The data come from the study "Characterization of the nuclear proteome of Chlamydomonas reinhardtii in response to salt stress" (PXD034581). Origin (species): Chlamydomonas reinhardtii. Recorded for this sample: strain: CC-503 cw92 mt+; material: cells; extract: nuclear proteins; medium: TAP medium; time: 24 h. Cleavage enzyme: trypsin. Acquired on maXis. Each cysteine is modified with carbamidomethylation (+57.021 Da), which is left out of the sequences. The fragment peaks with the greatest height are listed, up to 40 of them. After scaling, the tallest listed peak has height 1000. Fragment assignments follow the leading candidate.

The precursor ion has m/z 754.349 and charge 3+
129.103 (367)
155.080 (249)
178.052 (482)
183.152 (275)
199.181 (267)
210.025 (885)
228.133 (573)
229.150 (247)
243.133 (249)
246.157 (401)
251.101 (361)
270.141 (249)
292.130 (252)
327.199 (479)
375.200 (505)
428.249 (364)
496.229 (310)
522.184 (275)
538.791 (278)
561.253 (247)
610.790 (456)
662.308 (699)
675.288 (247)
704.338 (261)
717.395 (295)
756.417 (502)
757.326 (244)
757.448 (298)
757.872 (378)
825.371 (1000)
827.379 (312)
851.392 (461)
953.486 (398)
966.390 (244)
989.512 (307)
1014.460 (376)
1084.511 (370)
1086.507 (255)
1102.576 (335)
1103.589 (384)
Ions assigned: 246.157 = y2; 375.200 = y3; 561.253 = y5; 662.308 = y6; 825.371 = y7; 953.486 = y8; 1084.511 = y9; 522.184 = b4; 251.101 = a2
Leading candidate: DYQDEKADVIMKYTADEAR, 90%
PTMs: none; Formula: C96H149N25O36S; Monoisotopic mass: 2260.0318 Da; Matched intensity: 28%; Bond coverage: 8 of 18; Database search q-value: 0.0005; Source protein: Uncharacterized protein (CHLRE_02g103550v5, A8I4H4); Taxon: Chlamydomonas reinhardtii; Neutral mass: 2260.025 Da; Residues the ladder does not order: D1-D4, E5-I10, A15-D16, A18-R19